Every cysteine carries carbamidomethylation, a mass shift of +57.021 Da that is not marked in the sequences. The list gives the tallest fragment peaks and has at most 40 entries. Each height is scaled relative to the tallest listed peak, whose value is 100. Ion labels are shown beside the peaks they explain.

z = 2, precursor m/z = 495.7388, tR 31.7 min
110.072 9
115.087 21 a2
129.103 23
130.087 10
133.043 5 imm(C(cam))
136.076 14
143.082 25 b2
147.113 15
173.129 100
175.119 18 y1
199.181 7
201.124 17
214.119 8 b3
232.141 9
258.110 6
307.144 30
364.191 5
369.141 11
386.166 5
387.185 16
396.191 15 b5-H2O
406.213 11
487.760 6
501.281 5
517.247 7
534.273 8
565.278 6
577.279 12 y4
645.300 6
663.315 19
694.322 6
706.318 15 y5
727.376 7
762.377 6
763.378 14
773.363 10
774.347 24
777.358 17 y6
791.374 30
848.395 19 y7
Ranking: {"AAAAECELR": "99%"}
Mods: only the fixed ones
Elemental formula: C39H67N13O15S
Monoisotopic mass: 989.4600 Da
Matched intensity: 26%
Neutral mass: 989.463 Da
Another precursor seems to contribute: SLQEQVCK (2+, m/z 496.25): y1 147.11, b2 201.12, y2 307.14, y3 406.21, y4 534.27, y5 663.32, y6 791.37

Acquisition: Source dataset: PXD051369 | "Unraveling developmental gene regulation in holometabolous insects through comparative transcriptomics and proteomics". Species of origin: Bombyx mori. Digestion enzyme: trypsin. MS/MS on Orbitrap Exploris 480, fragmentation by HCD.